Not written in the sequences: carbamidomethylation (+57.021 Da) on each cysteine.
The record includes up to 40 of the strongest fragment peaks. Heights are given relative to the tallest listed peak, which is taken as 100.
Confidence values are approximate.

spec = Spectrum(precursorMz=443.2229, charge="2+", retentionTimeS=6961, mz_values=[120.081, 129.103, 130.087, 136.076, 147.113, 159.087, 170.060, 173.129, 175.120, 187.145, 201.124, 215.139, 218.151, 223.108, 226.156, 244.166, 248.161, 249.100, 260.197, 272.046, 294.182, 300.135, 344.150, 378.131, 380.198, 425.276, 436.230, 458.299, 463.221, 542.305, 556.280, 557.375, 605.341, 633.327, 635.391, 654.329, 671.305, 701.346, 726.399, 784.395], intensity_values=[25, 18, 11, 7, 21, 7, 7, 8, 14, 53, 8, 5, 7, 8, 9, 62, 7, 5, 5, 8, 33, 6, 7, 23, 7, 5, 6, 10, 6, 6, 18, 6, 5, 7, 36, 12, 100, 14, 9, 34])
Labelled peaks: y1 147.113, y2 294.182, y4 556.280, y5 671.305, y6 784.395, b2 215.139, y1-H2O 129.103, y1-NH3 130.087, a2 187.145, int DDF 378.131, immonium F 120.081
Call: TLDDFFK (99%)
Theoretical neutral mass: 884.4280 Da | Intensity explained: 53% | Bond coverage: 5 of 6 | Neutral mass: 884.431 Da | Order taken from the database: D4-F5

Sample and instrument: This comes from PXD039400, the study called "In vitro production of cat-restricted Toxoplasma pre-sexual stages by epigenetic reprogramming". Species in the dataset: Homo sapiens and Toxoplasma gondii RH. Peptides were produced with trypsin as the protease. What were the spectra measured on? Q Exactive HF.